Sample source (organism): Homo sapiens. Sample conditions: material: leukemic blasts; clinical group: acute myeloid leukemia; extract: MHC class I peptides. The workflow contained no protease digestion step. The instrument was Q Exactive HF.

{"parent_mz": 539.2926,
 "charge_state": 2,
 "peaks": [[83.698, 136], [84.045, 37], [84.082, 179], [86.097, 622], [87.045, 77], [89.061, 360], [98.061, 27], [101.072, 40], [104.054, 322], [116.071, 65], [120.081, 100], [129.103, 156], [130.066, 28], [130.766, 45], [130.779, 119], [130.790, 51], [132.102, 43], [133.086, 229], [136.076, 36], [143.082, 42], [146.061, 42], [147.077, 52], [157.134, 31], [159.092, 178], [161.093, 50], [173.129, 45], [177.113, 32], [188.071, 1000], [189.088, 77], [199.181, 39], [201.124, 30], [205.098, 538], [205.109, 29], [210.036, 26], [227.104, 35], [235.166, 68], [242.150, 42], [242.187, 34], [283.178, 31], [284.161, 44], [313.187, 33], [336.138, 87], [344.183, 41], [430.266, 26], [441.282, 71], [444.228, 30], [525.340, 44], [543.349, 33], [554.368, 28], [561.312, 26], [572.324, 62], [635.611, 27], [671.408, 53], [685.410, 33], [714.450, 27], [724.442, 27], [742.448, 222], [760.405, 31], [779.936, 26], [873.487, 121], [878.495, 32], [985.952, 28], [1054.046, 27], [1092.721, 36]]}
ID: STIKIQAMW [very strong, 99%]
Mass error: +1.7 ppm
Intensity explained: 45%
Cleavages seen: 6 of 8
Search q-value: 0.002
Neutral mass: 1076.571 Da
Residues whose order the peaks leave open: S1-T2, I3-K4
Interpreted peaks:
86.097 → immonium L/I
205.098 → y1
104.054 → immonium M
742.448 → b7
84.082 → immonium K-17
159.092 → immonium W
873.487 → b8
336.138 → y2
189.088 → b2
441.282 → internal KIQA
671.408 → b6
161.093 → a2
525.340 → b5-18
284.161 → b3-18
101.072 → immonium Q
84.045 → immonium Q-17
543.349 → b5
313.187 → internal IQA
444.228 → internal IQAM
714.450 → a7
724.442 → b7-18
430.266 → b4